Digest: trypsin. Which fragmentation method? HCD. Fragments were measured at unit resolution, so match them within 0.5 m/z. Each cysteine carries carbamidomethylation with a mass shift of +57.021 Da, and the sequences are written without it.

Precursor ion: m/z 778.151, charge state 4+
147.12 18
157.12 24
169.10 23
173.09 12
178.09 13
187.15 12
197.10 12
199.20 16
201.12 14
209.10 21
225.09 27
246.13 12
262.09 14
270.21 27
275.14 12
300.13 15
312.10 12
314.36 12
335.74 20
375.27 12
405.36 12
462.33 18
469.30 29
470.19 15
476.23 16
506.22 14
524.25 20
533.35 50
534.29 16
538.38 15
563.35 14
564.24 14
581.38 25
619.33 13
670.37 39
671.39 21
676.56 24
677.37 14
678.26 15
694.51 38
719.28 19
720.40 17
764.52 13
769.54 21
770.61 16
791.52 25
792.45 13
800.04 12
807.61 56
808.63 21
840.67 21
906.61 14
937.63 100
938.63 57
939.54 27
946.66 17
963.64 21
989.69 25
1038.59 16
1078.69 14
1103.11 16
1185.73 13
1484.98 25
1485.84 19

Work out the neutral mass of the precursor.
The expression (m/z − 1.00728) × 4 evaluates to 3108.575 Da.

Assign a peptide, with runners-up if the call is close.
[Carbamyl]-LLSHSLLVTLACHHPSDFTPAVHASLDK [90%]

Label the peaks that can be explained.
- 147.12: y1+
- 375.27: y3+
- 462.33: y4+
- 533.35: y5+
- 670.37: y6+
- 335.74: y6++
- 769.54: y7+
- 840.67: y8+
- 937.63: y9+
- 1038.59: y10+
- 1185.73: y11+
- 1484.98: y14+
- 157.12: b1+
- 270.21: b2+
- 581.38: b5+
- 694.51: b6+
- 807.61: b7+
- 906.61: b8+
- 563.35: b5-H2O+
- 989.69: b9-H2O+
- 676.56: b12++ or b6-H2O+
- 534.29: y5+ iso1
- 671.39: y6+ iso1
- 808.63: b7+ iso1
- 938.63: y9+ iso1
- 1485.84: y14+ iso1

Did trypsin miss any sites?
None were missed.

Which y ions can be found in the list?
y1, y3, y4, y5, y6, y7, y8, y9, y10, y11 and y14.